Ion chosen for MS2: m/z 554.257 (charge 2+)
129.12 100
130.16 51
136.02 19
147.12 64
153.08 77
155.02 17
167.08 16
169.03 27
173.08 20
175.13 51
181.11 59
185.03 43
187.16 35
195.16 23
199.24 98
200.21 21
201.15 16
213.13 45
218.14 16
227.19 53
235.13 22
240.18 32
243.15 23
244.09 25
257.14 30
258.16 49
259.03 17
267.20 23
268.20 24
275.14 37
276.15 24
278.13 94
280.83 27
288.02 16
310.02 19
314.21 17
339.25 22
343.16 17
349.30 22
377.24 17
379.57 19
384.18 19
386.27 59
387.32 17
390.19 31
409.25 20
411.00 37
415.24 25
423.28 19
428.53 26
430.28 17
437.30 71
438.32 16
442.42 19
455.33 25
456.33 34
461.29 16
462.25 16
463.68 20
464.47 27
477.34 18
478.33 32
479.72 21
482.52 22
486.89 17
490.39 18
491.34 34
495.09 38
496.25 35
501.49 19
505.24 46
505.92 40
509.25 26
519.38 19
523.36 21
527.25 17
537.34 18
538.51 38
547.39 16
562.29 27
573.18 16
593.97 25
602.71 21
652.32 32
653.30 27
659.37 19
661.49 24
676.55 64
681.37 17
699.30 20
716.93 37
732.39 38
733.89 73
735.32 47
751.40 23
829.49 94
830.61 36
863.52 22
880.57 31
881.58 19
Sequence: T(ph)PPAVATDQK
Confidence in the match: 99%
Intensity explained: 26%; Bond coverage: 8 of 9; From protein: Protein piccolo (Pclo, Q9QYX7); Organism: Mus musculus; Neutral mass: 1106.499 Da; Residues the ladder does not order: T1-P2
Matched peaks: 129.12 y1-H2O; 829.49 y8; 278.13 b3-H3PO4; 147.12 y1; 181.11 b2-H3PO4; 735.32 b8-H3PO4; 505.24 precursor-H3PO4(2+); 732.39 y7; 275.14 y2; 830.61 y8 13C; 491.34 y4; 390.19 y3; 257.14 y2-H2O; 562.29 y5; 661.49 y6; 349.30 b4-H3PO4; 863.52 b9-H3PO4; 519.38 b6-H3PO4

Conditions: Derived from Mus musculus. MS used: Orbitrap Fusion Lumos. Fragment masses are of low resolution, good to about 0.5 m/z.